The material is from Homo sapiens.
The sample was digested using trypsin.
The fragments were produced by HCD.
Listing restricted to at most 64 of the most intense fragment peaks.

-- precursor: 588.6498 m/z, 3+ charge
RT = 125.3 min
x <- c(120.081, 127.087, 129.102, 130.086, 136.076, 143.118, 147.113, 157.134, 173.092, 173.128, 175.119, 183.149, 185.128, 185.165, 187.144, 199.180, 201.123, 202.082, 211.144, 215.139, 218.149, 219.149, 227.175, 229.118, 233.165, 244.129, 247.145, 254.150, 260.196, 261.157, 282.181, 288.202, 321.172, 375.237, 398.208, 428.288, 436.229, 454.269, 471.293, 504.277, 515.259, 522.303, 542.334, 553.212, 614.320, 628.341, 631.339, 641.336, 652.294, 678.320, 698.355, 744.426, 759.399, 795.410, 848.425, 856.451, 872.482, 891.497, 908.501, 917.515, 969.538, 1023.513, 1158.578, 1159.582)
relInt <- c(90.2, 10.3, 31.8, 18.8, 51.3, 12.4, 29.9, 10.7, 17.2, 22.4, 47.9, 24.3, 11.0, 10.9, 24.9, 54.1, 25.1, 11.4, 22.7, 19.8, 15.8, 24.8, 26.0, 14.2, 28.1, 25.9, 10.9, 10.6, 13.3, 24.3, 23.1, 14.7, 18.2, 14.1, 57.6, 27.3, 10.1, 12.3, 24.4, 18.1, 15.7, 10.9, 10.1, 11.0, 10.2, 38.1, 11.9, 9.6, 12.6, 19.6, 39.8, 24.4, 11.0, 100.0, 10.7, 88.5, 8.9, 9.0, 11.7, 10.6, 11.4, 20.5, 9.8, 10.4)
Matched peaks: {"175.119": "y1+ +R", "288.202": "y2+ +L", "375.237": "y3+ +S", "504.277": "y4+ +E", "641.336": "y5+ +H", "321.172": "y5++", "698.355": "y6+ +G", "795.410": "y7+ +P", "398.208": "y7++", "908.501": "y8+ +L", "1023.513": "y9+ +D", "628.341": "b6+", "856.451": "b8+ +ID", "969.538": "b9+ +L", "244.129": "y4-NH3++"}
Likeliest peptide: (+42.01)-GNSLTLIDLPGHESLR (highly likely)
Mods: acetylation on the N-terminus
Theoretical neutral mass: 1762.9214 Da
Error: +3.5 ppm
Protein match: Signal recognition particle receptor subunit beta (SRPRB, Q9Y5M8)
Position in protein: 110-125
Observed mass: 1762.928 Da
Order taken from the database: G1-L6